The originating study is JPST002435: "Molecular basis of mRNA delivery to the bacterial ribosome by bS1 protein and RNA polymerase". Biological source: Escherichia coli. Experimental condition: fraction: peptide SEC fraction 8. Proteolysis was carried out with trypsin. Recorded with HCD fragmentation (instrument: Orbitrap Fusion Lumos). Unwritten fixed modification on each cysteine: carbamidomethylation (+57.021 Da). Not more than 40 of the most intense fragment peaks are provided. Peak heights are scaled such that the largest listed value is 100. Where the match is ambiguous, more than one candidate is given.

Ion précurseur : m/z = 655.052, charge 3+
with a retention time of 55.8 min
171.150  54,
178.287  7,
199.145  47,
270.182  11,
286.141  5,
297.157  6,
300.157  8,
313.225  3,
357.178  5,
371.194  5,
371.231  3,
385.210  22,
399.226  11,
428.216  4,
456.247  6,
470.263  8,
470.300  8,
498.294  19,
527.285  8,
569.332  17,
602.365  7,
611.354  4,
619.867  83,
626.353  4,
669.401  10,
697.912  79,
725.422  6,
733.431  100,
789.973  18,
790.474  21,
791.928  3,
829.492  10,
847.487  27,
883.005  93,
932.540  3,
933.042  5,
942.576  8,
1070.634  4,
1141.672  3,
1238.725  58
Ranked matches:
  VVADIAGVPAQINIAEVRK - almost certain, 99%
Modifications: none
Molecular formula: C87H151N25O26
Bonds covered: 13 of 18
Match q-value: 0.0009
Protein: Small ribosomal subunit protein uS3 (rpsC, P0A7V5)
Protein's organism: Escherichia coli
Residues the ladder does not order: N13-I14, A15-K19
Peak assignments: 171.150 -> a(2) | 199.145 -> b(2) | 270.182 -> b(3) | 286.141 -> internal VAD | 297.157 -> internal PAQ | 300.157 -> internal ADI | 357.178 -> internal DIAG | 371.194 -> internal ADIA | 385.210 -> b(4) | 399.226 -> internal VADI | 428.216 -> internal NIAE | 470.300 -> a(5) | 498.294 -> b(5) | 569.332 -> b(6) | 602.365 -> y(5) | 611.354 -> y(11)-NH3^2 | 619.867 -> y(11)^2 | 626.353 -> b(7) | 669.401 -> y(12)^2 | 697.912 -> y(13)^2 | 725.422 -> b(8) | 733.431 -> y(14)^2 | 789.973 -> y(15)^2 | 790.474 -> y(15)^2 iso1 | 829.492 -> y(7) | 847.487 -> y(16)^2 | 883.005 -> y(17)^2 | 932.540 -> y(18)^2 | 933.042 -> y(18)^2 iso1 | 942.576 -> y(8) | 1070.634 -> y(9) | 1141.672 -> y(10) | 1238.725 -> y(11)